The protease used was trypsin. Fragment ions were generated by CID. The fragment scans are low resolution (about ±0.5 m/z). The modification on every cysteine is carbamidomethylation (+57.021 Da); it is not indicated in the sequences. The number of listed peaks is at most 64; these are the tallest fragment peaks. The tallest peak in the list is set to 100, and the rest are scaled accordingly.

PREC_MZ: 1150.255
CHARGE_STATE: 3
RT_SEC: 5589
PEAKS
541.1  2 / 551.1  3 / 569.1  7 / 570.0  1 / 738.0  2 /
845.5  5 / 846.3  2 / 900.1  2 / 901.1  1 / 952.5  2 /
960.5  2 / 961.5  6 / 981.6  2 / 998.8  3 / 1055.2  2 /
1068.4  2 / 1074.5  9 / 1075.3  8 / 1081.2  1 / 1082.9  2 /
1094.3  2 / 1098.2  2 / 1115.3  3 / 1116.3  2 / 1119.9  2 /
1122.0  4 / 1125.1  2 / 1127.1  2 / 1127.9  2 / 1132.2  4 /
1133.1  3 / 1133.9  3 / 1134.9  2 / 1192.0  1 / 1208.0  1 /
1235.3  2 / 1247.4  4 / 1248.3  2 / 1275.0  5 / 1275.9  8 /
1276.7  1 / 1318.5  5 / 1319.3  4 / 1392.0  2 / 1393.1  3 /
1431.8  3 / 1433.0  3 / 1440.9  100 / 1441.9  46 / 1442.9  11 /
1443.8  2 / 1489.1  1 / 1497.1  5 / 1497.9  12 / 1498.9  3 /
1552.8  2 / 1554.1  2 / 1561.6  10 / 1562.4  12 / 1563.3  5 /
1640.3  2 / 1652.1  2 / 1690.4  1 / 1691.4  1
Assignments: y15++ 845.5, y24++ 1275.0, y27-H2O++ 1431.8, y27++ 1440.9, y28++ 1497.1, y29-H2O++ 1552.8, y29++ 1561.6, b32++ 1652.1
Candidates, best first:
#1 GLGVELPFSGGGLTEMVDSPVAQNLYVSSIFHK, probability 0.90
Formula: C156H242N38O48S
Monoisotopic mass: 3447.7384 Da
Share of listed intensity explained: 37%
Bonds covered: 6 of 32
Measured neutral mass: 3447.743 Da